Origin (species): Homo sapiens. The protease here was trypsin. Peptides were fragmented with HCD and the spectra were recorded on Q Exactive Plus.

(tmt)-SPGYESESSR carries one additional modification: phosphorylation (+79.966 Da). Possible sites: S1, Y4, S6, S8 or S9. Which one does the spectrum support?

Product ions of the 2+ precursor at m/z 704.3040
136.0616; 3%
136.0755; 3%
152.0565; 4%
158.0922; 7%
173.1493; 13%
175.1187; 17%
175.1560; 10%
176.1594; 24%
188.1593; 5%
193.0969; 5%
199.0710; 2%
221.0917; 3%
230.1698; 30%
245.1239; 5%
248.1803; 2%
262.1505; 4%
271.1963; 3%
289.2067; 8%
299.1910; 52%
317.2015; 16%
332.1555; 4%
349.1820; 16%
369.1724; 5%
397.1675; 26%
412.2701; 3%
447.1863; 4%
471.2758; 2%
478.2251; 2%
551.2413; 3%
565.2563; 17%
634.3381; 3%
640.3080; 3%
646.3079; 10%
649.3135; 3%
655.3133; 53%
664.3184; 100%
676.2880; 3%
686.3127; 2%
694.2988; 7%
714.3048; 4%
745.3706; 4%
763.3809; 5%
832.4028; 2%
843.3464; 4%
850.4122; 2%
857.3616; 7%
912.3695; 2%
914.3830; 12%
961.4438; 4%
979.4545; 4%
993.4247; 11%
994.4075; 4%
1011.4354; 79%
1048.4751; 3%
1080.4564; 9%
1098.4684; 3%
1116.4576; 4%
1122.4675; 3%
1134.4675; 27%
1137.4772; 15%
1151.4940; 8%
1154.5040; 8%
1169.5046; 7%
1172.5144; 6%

A fit to b1 at 397.1675, y8 at 914.3830 and y9 at 1011.4354 is obtained with S1 and not with Y4. When tested against b1 at 397.1675, y5 at 565.2563 and y9 at 1011.4354, the placement at S1 holds and the placement at S6 does not. Supporting ion data: b1 at 397.1675, y5 at 565.2563 and y9 at 1011.4354. Fit: S1, not S8. The position is S1, as in (tmt)-S(ph)PGYESESSR.

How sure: 0.99
Peaks accounted for: immonium Y (136.08), y1-NH3 (158.09), y1 (175.12), int. GY-CO (193.10), int. GY (221.09), tag ion (230.17), y2-NH3 (245.12), y2 (262.15), y3-NH3 (332.16), y3 (349.18), a1 (369.17), b1 (397.17), int. PGYE (447.19), y4 (478.23), b3 (551.24), y5 (565.26), p-H3PO4^2 (655.31), y6-H2O (676.29), a4 (686.31), y6 (694.30), b4 (714.30), b5-H3PO4 (745.37), b6-H3PO4 (832.40), b5 (843.35), y7 (857.36), b6-H2O (912.37), y8 (914.38), b7-H3PO4 (961.44), y9-H2O (993.42), y9-NH3 (994.41), y9 (1011.44), b8-H3PO4 (1048.48)